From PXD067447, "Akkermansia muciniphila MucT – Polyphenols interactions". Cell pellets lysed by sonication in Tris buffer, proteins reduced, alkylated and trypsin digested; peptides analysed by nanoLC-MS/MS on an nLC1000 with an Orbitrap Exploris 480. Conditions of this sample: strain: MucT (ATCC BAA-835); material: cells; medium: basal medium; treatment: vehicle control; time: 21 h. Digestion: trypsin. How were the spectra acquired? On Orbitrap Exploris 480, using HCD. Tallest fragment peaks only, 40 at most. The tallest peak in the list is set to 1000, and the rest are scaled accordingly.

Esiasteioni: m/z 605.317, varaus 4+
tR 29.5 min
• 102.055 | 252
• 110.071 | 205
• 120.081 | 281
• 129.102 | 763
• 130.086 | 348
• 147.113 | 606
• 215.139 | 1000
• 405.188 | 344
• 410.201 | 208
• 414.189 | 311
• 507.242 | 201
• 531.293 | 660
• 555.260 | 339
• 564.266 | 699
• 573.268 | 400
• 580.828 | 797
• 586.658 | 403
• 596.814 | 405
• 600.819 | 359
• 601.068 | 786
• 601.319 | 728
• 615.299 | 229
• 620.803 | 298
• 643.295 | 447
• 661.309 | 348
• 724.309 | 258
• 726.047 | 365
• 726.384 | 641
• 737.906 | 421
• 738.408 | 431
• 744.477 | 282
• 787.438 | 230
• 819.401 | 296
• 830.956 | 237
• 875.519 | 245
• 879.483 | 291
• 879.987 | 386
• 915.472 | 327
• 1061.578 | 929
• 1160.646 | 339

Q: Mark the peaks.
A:
a1	102.06
imm H	110.07
y1-H2O	129.10
y1-NH3	130.09
y1	147.11
a2	215.14
b8-H2O++	414.19
b10-H2O++	507.24
y10++	531.29
b11-H2O++	564.27
b11++	573.27
y11++	580.83
y17+++	586.66
precursor-H2O++++	600.82
precursor-NH3++++	601.07
precursor-NH3++++ M+1	601.32
b12-H2O++	620.80
b6-H2O	643.30
b6	661.31
y21+++	726.05
y21+++ M+1	726.38
y14++	737.91
y14++ M+1	738.41
y7	744.48
y15++	787.44
y16++	830.96
y8	875.52
y17++	879.48
y17++ M+1	879.99
y10	1061.58
y11	1160.65

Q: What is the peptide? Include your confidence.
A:
1) EIGHSHPSVSNIVGEMTARGLVK (confidence 90%)

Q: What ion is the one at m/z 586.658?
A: m/z 586.658, ion y17+++, the last 17 residues (PSVSNIVGEMTARGLVK), charge 3+.

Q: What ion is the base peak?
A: m/z 215.139, ion a2, the first 2 residues (EI), charge 1+, minus CO.

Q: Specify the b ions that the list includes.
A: b6 and b11.

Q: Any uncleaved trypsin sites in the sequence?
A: The peptide has 1, after R19.